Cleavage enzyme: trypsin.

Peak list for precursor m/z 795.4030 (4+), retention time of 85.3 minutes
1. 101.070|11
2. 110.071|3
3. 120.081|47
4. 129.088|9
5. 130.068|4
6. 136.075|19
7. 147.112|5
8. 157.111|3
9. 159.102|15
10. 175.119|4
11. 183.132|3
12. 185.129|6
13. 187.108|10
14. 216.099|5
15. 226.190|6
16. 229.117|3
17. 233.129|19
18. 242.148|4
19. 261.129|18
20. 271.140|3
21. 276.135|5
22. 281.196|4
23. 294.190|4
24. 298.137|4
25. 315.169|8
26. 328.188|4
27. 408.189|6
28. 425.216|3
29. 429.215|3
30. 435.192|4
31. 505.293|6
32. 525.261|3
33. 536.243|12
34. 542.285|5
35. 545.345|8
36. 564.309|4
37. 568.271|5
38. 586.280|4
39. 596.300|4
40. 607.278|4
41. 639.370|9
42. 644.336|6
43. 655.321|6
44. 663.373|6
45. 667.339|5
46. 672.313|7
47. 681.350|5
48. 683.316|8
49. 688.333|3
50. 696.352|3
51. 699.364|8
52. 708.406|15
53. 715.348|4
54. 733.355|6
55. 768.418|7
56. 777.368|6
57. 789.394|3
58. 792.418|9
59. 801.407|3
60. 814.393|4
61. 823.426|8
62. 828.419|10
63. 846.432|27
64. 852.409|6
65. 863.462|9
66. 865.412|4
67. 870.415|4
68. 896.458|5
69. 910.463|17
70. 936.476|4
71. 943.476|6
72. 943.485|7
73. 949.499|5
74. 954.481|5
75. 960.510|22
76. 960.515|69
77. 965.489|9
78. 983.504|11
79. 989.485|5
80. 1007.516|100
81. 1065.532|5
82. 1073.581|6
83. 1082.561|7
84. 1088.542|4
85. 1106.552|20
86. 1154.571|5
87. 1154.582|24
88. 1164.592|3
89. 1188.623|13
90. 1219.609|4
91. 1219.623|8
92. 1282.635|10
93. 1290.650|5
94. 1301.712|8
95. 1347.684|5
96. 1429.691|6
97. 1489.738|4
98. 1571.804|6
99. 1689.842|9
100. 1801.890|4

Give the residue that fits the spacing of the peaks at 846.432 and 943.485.
They sit 97.053 apart, and that matches proline (P) (residue mass 97.053).

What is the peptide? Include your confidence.
IGGQETLFPYLAGAAPYFQFPSDYGISLR, probability 99%

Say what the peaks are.
101.07 → Imm-Q
120.08 → Imm-F
136.08 → Imm-Y
175.12 → y1
185.13 → int(LA)
242.15 → int(LAG)
271.14 → int(AGAA)
276.14 → int(FQ)
408.19 → int(FPY)
545.35 → y5
568.27 → b6-H2O
586.28 → b6
681.35 → b7-H2O
683.32 → int(PYFQF)
699.36 → b7
708.41 → y6
715.35 → y12^2
823.43 → y7
828.42 → b8-H2O
846.43 → b8
910.46 → y8
943.49 → b9
1007.52 → y9
1088.54 → b10-H2O
1106.55 → b10
1154.58 → y10
1219.62 → b11
1282.64 → y11
1290.65 → b12
1347.68 → b13
1429.69 → y12
1689.84 → y14
Likely co-fragmented peptide: SVQLDEPTLVLDLPAEVQAAFK, charge 3, m/z 795.10; its peaks: y1 147.11, b2 187.11, y5 564.31, b6 672.31, y7 792.42, y8 863.46, b8 870.42, y9 960.51, b9 983.50, b10 1082.56, y11 1188.62, y12 1301.71